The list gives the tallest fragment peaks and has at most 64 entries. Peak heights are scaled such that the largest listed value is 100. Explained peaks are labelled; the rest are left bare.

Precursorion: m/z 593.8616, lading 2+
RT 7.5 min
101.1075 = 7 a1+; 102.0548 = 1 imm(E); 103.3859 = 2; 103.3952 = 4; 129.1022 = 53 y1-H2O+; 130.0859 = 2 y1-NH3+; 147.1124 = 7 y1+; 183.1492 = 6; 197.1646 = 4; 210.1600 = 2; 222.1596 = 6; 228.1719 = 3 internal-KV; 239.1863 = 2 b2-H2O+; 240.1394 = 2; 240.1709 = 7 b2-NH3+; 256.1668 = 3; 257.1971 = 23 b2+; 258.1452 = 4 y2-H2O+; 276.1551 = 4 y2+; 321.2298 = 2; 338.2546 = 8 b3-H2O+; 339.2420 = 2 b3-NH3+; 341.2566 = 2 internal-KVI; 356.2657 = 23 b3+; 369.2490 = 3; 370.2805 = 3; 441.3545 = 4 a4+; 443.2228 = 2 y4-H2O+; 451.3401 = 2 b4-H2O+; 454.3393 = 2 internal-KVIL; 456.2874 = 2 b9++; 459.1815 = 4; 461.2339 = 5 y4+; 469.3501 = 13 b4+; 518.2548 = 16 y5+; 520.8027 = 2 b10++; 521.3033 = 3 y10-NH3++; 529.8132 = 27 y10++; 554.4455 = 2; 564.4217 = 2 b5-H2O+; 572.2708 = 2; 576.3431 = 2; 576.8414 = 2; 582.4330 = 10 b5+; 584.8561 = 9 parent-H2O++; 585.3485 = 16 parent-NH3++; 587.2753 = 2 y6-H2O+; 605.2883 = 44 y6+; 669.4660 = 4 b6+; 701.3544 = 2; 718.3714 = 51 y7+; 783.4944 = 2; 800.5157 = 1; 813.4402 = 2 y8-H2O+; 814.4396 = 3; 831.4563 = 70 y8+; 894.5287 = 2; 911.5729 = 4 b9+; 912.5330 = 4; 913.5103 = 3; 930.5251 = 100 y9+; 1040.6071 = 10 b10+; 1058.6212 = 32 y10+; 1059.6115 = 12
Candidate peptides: {"KKVILSGGQEK": "99%"}
Modified residues: none
Mass error: +0.4 ppm
Bond coverage: 9 of 10
Protein: Carboxyl transferase (Amuc_0201, B2UM96)
Residues: 16-26
Order not shown by the fragments: G8-Q9

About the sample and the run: The material is from Akkermansia muciniphila ATCC BAA-835. The sample: strain: MucT (ATCC BAA-835); material: cells; medium: basal medium; treatment: vehicle control; time: 21 h. The peptides come from proteins digested with trypsin. Acquired on Orbitrap Exploris 480 with HCD.